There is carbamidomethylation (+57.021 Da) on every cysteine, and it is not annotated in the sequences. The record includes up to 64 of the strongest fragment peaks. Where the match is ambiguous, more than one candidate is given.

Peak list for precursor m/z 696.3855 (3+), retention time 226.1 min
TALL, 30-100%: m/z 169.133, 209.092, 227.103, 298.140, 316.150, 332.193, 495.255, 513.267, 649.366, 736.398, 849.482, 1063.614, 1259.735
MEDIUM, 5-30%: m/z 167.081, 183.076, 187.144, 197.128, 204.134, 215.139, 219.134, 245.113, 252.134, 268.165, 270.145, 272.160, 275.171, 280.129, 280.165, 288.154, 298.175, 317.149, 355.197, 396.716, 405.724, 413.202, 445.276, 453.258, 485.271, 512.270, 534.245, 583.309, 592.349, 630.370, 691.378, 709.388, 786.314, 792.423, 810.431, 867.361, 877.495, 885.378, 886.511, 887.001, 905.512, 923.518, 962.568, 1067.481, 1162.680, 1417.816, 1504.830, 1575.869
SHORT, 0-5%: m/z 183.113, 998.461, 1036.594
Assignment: (ac)-TTAPVASGTPVTILSGFLGAGK - 0.99
Formula: C94H155N23O30
Monoisotopic mass: 2086.1310 Da
Error: +1.7 ppm
Intensity explained: 72%
Cleavages seen: 18 of 21
Precursor neutral mass: 2086.135 Da
Order not shown by the fragments: T1-T2, G8-T9, G21-K22
Interpreted peaks: b2-H2O at 227.103, y8 at 736.398, b3-H2O at 298.140, y9 at 849.482, y7 at 649.366, b3 at 316.150, y13 at 1259.735, int(PV-CO) at 169.133, y11 at 1063.614, int(PVASGT) at 513.267, y4 at 332.193, int(APV) at 268.165, int(PV) at 197.128, b2 at 245.113, y10 at 962.568, y2 at 204.134, y5 at 445.276, int(PVAS) at 355.197, int(TAP) at 270.145, y6 at 592.349, y19-H2O^2+ at 877.495, b6 at 583.309, b5 at 512.270, y3 at 275.171, int(TPV-H2O) at 280.165, b4 at 413.202, y13^2+ at 630.370, a3 at 288.154, int(TPV) at 298.175, int(TI-CO) at 187.144, y16 at 1504.830, int(TAP-H2O) at 252.134, y17 at 1575.869, int(TI) at 215.139, y15 at 1417.816, y12 at 1162.680

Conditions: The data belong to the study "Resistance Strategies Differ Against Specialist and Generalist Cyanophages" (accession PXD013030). enzyme=trypsin. Measured on Q Exactive (HCD).